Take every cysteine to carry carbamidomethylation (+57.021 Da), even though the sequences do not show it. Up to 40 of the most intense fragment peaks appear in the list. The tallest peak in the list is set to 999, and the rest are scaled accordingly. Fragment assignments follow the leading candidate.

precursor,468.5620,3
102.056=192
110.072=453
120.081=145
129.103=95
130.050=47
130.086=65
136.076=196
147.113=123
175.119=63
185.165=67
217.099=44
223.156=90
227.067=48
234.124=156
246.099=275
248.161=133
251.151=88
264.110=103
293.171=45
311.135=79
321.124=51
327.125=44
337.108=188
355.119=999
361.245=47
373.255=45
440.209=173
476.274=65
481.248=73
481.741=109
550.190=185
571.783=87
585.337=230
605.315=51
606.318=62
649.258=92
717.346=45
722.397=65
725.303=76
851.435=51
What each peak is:
102.06,imm. E
110.07,imm. H
120.08,imm. F
136.08,imm. Y
175.12,y1
234.12,a2
293.17,y5^2+
373.26,y3
481.25,y8-18^2+
481.74,y8-17^2+
571.78,y9^2+
585.34,y5
722.40,y6
851.44,y7
Putative peptide: NFYQEHPDVVR
Confidence: 0.99
Other candidates: nothing close
Precursor mass error: +0.9 ppm; Explained intensity: 36%; Backbone bonds with an ion: 6 of 10; Order taken from the database: N1-F2, Y3-Q4, P7-D8

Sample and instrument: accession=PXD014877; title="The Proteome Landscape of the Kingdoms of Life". Experimental condition: organism: Gallus gallus; fraction: high-pH fraction 7. Proteolytic enzyme: trypsin. Spectra were recorded on Q Exactive using HCD fragmentation.